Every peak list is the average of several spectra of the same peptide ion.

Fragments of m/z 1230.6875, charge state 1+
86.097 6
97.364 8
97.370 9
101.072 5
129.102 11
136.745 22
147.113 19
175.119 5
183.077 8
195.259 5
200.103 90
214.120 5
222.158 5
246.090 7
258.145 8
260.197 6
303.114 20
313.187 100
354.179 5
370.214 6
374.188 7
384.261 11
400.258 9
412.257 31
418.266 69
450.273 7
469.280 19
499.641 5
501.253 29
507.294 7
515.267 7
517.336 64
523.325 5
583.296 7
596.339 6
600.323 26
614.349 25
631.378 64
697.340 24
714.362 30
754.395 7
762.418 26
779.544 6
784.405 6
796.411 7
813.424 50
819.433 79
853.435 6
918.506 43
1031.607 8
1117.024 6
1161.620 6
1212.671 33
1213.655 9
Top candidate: AQIVGMNVGTLK
Confidence in the match: very strong
Chemical formula: C53H95N15O16S
Calculated mass: 1229.6802 Da
Bond coverage: 9 of 11
Species: Escherichia coli
Marked peaks:
86.097,Imm-L/I
101.072,Imm-Q
129.102,y1-18
147.113,y1
200.103,b2
214.120,int. NV
246.090,int. MN
258.145,int. VGT
260.197,y2
303.114,int. GMN
313.187,b3
384.261,a4
400.258,y4-18
412.257,b4
418.266,y4
469.280,b5
517.336,y5
583.296,b6-17
600.323,b6
614.349,y6-17
631.378,y6
697.340,b7-17
714.362,b7
762.418,y7
796.411,b8-17
813.424,b8
819.433,y8
853.435,b9-17
918.506,y9
1212.671,precursor-18
1213.655,precursor-17

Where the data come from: Sample organism: Escherichia coli. Fragmentation used: HCD.